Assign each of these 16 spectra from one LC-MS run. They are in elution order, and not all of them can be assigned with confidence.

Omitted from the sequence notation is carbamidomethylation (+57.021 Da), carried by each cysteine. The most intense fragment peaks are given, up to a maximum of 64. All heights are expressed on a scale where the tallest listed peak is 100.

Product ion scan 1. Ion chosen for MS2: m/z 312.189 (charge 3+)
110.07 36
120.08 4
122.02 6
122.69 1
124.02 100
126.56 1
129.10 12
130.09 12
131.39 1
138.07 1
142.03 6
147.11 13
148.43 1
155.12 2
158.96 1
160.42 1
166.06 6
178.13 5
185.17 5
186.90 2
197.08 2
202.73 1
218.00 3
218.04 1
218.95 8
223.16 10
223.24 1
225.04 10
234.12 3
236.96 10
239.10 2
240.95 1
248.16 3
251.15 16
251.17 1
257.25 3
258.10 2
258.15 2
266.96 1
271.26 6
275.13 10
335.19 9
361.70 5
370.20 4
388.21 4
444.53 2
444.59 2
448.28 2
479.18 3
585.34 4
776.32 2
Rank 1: VLHHLSTK
Estimated probability: 0.90
Other contenders: none found
Marked peaks: 129.10: y1-H2O; 130.09: y1-NH3; 147.11: y1; 185.17: a2; 248.16: y2; 335.19: y3; 361.70: y6++; 448.28: y4; 585.34: y5

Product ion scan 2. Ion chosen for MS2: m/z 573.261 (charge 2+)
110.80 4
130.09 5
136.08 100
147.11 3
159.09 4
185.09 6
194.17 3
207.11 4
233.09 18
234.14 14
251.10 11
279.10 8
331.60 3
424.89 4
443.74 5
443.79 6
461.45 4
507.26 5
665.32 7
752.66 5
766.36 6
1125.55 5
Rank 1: YDTTASSWSK
Estimated probability: 0.99
Other contenders: none found
Marked peaks: 130.09: y1-NH3; 136.08: imm. Y; 147.11: y1; 159.09: imm. W; 234.14: y2; 251.10: a2; 279.10: b2; 507.26: y4; 665.32: y6

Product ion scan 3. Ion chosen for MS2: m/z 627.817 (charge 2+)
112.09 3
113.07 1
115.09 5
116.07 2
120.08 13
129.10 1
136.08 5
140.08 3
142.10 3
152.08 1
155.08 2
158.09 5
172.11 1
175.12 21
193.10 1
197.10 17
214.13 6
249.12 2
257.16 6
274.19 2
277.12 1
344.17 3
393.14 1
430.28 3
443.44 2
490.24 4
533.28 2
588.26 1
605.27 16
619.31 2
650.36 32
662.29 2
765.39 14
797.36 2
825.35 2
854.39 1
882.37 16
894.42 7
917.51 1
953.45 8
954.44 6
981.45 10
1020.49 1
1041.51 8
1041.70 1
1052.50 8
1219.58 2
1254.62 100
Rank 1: GRFEDGYGVVR
Estimated probability: 0.99
Other contenders: none found
Marked peaks: 112.09: imm. R-NH3; 120.08: imm. F; 136.08: imm. Y; 158.09: y1-NH3; 175.12: y1; 197.10: b2-NH3; 214.13: b2; 249.12: int(FE-CO); 257.16: y2-NH3; 274.19: y2; 277.12: int(FE); 344.17: b3-NH3; 393.14: int(DGYG); 430.28: y4; 490.24: b4; 605.27: b5; 619.31: parent-NH3++; 650.36: y6; 662.29: b6; 765.39: y7; 797.36: a7; 825.35: b7; 882.37: b8; 894.42: y8; 953.45: a9; 981.45: b9; 1041.51: y9; 1254.62: parent

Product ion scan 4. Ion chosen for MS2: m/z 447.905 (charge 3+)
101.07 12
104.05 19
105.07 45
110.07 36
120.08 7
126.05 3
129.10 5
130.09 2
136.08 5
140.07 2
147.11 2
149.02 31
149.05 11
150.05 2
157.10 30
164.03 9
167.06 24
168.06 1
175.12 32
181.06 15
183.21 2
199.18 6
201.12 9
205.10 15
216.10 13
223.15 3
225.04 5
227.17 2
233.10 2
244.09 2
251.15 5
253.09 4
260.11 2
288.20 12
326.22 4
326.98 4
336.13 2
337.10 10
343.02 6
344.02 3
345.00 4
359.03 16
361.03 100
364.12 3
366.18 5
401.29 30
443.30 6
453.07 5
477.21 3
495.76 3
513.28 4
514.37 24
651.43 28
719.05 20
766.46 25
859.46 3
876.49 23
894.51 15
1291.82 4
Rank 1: SQTMQDHLILR
Estimated probability: 0.99
Other contenders: none found
Marked peaks: 101.07: imm. Q; 104.05: imm. M; 110.07: imm. H; 175.12: y1; 216.10: b2; 288.20: y2; 326.22: y5++; 366.18: int(DHL); 401.29: y3; 513.28: y8++; 514.37: y4; 651.43: y5; 766.46: y6; 894.51: y7

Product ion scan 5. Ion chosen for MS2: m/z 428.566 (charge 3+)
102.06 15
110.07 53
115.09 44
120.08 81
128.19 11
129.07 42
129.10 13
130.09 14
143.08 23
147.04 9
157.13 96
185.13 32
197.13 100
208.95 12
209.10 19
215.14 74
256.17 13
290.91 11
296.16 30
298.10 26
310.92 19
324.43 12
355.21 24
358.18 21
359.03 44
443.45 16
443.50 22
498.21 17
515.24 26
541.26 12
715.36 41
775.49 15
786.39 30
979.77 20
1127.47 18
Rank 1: EIAALASLCHAK
Estimated probability: 0.90
Other contenders: none found
Marked peaks: 102.06: a1; 110.07: imm. H; 129.10: y1-H2O; 130.09: y1-NH3; 215.14: a2; 256.17: int(IAA); 296.16: b3-H2O; 355.21: y3; 358.18: y6++; 498.21: y4-NH3; 515.24: y4; 715.36: y6; 786.39: y7

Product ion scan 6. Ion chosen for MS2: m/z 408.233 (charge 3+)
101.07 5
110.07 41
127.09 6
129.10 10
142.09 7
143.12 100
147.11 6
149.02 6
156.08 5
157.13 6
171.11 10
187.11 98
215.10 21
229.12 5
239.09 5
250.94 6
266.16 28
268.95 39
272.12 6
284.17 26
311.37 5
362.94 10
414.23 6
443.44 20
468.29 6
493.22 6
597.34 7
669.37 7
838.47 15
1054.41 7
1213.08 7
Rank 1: GLDVGAIEAIHK
Estimated probability: 0.99
Other contenders: none found
Marked peaks: 110.07: imm. H; 129.10: y1-H2O; 143.12: a2; 147.11: y1; 171.11: b2; 266.16: y2-H2O; 272.12: int(DVG); 284.17: y2; 468.29: y4; 597.34: y5; 838.47: y8

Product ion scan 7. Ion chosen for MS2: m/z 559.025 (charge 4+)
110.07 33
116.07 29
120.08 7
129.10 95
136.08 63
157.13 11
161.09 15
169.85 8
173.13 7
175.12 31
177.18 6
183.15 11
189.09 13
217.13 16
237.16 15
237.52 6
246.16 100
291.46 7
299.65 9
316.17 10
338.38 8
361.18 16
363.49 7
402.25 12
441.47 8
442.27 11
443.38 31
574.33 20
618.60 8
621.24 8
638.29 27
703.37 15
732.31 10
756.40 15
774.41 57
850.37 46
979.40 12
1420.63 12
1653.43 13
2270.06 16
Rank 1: TCIHYGPIALKEPDNYDAR
Estimated probability: 0.90
Other contenders: none found
Marked peaks: 110.07: imm. H; 136.08: imm. Y; 175.12: y1; 246.16: y2; 361.18: y3; 442.27: int(ALKE); 638.29: y5; 732.31: b6; 850.37: y7; 979.40: y8
Further peaks fit a co-eluting peptide: STPFAAQTVAETAVQR (3+), giving 189.09: b2; 402.25: y3; 574.33: y5; 703.37: y6; 774.41: y7

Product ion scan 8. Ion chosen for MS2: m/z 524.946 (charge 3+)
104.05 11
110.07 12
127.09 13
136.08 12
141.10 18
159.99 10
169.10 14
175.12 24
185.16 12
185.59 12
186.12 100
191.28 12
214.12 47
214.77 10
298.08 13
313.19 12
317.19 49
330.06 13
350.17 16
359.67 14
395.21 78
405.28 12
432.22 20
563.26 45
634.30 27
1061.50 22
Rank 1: NVVILGAGNTAMDAAR
Estimated probability: 0.90
Other contenders: none found
Marked peaks: 104.05: imm. M; 175.12: y1; 186.12: a2; 214.12: b2; 313.19: b3; 317.19: y3; 432.22: y4; 563.26: y5; 634.30: y6

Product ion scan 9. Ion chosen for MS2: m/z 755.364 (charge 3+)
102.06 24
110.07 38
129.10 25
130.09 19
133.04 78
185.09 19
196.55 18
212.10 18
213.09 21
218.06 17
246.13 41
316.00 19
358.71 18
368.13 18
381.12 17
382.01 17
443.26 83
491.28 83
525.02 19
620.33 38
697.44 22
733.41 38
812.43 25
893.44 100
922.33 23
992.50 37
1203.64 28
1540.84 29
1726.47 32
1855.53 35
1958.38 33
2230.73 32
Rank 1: DPNKPFIENGCVCIEGSSIK
Estimated probability: 0.90
Other contenders: none found
Marked peaks: 102.06: imm. E; 129.10: y1-H2O; 130.09: y1-NH3; 133.04: imm. C(cam); 185.09: a2; 213.09: b2; 491.28: y5; 620.33: y6; 733.41: y7; 812.43: b7; 893.44: y8; 992.50: y9

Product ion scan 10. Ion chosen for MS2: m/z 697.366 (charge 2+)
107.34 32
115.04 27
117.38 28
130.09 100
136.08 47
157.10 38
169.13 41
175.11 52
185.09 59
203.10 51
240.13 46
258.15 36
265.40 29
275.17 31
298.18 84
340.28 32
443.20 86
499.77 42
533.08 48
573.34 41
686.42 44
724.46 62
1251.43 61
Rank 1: TTLM[+15.9949]NMILANQK
Estimated probability: 0.55
Other contenders: TTLMNM[+15.9949]ILANQK - 0.35
Localization is not certain.
Marked peaks (first sequence): 130.09: y1-NH3; 175.11: a2; 185.09: b2-H2O; 203.10: b2; 258.15: y2-NH3; 275.17: y2; 298.18: b3-H2O; 573.34: y5; 686.42: y6

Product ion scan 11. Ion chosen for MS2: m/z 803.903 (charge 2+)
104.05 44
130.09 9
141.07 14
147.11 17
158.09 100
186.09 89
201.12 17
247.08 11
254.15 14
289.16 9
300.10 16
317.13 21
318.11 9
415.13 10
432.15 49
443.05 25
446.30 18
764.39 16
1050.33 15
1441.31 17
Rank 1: NAMDIANLSCASLVK
Estimated probability: 0.90
Other contenders: none found
Marked peaks: 104.05: imm. M; 130.09: y1-NH3; 147.11: y1; 158.09: a2; 186.09: b2; 201.12: int(LS); 247.08: int(MD); 300.10: b3-NH3; 317.13: b3; 318.11: int(AMD); 415.13: b4-NH3; 432.15: b4; 446.30: y4; 764.39: y7

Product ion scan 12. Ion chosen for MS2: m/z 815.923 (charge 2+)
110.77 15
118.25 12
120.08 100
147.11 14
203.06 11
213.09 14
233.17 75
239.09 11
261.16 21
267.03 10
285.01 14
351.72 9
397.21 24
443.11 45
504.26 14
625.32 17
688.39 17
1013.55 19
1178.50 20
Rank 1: FLENNPDIAIDLEK
Estimated probability: 0.90
Other contenders: none found
Marked peaks: 120.08: imm. F; 147.11: y1; 213.09: int(PD); 233.17: a2; 261.16: b2; 397.21: int(PDIA); 504.26: y4; 625.32: int(PDIAID); 688.39: y6; 1013.55: y9

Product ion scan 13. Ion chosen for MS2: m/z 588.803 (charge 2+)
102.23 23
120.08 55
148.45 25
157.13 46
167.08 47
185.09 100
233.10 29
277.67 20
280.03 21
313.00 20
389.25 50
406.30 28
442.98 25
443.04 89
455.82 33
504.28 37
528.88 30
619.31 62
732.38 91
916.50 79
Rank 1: EMAILDDLTR
Estimated probability: 0.99
Other contenders: none found
Marked peaks: 233.10: a2; 389.25: y3; 504.28: y4; 619.31: y5; 732.38: y6; 916.50: y8

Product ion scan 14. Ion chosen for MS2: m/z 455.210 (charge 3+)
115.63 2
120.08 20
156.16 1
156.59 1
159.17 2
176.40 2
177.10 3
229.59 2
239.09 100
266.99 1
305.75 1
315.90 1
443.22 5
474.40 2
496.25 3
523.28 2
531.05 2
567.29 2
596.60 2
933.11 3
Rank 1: GFMDQAFASFSR
Estimated probability: 0.60
Other contenders: something else - 0.40
Marked peaks: 120.08: imm. F; 177.10: a2; 496.25: y4; 567.29: y5

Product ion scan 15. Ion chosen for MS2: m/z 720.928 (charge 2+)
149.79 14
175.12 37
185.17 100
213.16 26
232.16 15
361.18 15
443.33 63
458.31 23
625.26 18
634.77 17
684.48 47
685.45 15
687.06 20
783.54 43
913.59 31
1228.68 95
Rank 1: IVDNSEVLLAVLR
Estimated probability: 0.90
Other contenders: none found
Marked peaks: 175.12: y1; 185.17: a2; 213.16: b2; 458.31: y4; 684.48: y6; 783.54: y7; 1228.68: y11

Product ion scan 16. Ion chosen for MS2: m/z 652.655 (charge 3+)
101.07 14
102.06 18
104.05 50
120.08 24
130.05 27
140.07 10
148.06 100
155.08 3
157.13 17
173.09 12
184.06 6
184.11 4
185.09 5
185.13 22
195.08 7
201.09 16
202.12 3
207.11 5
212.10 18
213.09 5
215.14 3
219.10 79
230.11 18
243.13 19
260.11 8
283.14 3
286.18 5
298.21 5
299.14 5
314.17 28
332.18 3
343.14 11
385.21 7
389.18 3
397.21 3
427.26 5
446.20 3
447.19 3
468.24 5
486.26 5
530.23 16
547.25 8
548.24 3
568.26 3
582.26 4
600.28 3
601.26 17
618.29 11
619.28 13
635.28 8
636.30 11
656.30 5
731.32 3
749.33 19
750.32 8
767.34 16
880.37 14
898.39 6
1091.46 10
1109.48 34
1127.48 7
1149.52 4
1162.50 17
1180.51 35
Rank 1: QTSFTAMMQTALEAIIAE
Estimated probability: 0.90
Other contenders: none found
Marked peaks: 101.07: a1; 102.06: imm. E; 104.05: imm. M; 120.08: imm. F; 130.05: y1-H2O; 148.06: y1; 155.08: int(TA-H2O); 157.13: int(AL-CO); 173.09: int(TA); 185.13: int(AL); 201.09: y2-H2O; 202.12: a2; 212.10: b2-H2O; 213.09: b2-NH3; 215.14: int(LE-CO); 219.10: y2; 230.11: b2; 243.13: int(LE); 260.11: int(MQ); 286.18: int(TAL); 298.21: int(AII); 299.14: b3-H2O; 314.17: y3-H2O; 332.18: y3; 385.21: int(ALEA); 427.26: y4-H2O; 446.20: b4-H2O; 447.19: b4-NH3; 548.24: b5-NH3; 618.29: b6-H2O; 636.30: b6; 749.33: b7-H2O; 750.32: b7-NH3; 767.34: b7; 880.37: b8-H2O; 898.39: b8; 1109.48: b10-H2O; 1180.51: b11-H2O

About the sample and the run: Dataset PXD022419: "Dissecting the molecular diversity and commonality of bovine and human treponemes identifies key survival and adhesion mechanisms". Experimental condition: material: cell pellet. The peptides come from proteins digested with trypsin. Measured on Q Exactive.